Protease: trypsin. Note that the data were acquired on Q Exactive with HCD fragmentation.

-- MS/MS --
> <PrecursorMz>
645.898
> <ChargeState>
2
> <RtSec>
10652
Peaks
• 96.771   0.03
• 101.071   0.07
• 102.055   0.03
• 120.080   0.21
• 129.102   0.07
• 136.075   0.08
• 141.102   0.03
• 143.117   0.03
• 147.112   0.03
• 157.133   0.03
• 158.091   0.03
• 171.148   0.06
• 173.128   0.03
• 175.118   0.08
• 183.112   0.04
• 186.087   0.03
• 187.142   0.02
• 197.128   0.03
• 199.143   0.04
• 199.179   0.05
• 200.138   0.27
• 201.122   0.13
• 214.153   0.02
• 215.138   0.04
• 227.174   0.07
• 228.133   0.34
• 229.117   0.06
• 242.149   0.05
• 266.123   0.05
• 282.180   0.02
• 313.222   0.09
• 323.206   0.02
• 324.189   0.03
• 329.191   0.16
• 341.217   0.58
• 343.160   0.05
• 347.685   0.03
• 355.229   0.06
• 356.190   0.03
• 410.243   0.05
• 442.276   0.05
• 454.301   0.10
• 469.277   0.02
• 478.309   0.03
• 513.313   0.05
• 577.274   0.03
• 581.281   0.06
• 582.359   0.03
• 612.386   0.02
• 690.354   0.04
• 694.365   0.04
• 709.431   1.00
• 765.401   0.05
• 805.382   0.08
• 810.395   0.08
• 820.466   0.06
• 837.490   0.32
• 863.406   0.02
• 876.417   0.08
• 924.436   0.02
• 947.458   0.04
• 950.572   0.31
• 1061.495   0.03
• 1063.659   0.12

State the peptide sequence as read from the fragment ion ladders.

Converting the precursor at m/z 645.898 (2+) to neutral mass gives 1289.781 Da.

Here is the y series, read from the C-terminus and starting from water plus a proton (19.018):
y1 175.118: +156.100 = R
y3 329.191: +154.073 = a mass that would fit G + P
y4 442.276: +113.085 = L/I
y5 513.313: +71.037 = A
y6 612.386: +99.073 = V
y7 709.431: +97.045 = P
y8 837.490: +128.059 = Q
y9 950.572: +113.082 = L/I
y10 1063.659: +113.087 = L/I
Gap from the last y ion to MH+: 227.13 = a mass that would fit A + R, or L/I + N, or Q + V

Starting from a proton (1.007), the b series reads from the N-terminus:
b2 228.133: +227.126 = a mass that would fit A + R, or L/I + N, or Q + V
b3 341.217: +113.084 = L/I
b4 454.301: +113.084 = L/I
b5 582.359: +128.058 = Q

These singly charged ions give only part of the sequence: {227.126}LLQPVAL{154.073}R. Read L as L or I.

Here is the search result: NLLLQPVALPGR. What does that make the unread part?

The gap of 227.126 is NL, calculated 227.127.
The gap of 154.073 is PG, calculated 154.074.
Peptide mass: 1289.782 Da (calculated).

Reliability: confident, 99%
Annotation: 101.07: imm(Q) | 158.09: y1-NH3 | 175.12: y1 | 197.13: internal PV | 199.18: internal LL-CO | 200.14: a2 | 214.15: internal LQ-CO | 227.17: internal LL | 228.13: b2 | 242.15: internal LQ | 282.18: internal ALP | 313.22: a3 | 323.21: b3-H2O | 324.19: b3-NH3 | 329.19: y3 | 341.22: b3 | 442.28: y4 | 454.30: b4 | 513.31: y5 | 582.36: b5 | 612.39: y6 | 709.43: y7 | 820.47: y8-NH3 | 837.49: y8 | 950.57: y9 | 1063.66: y10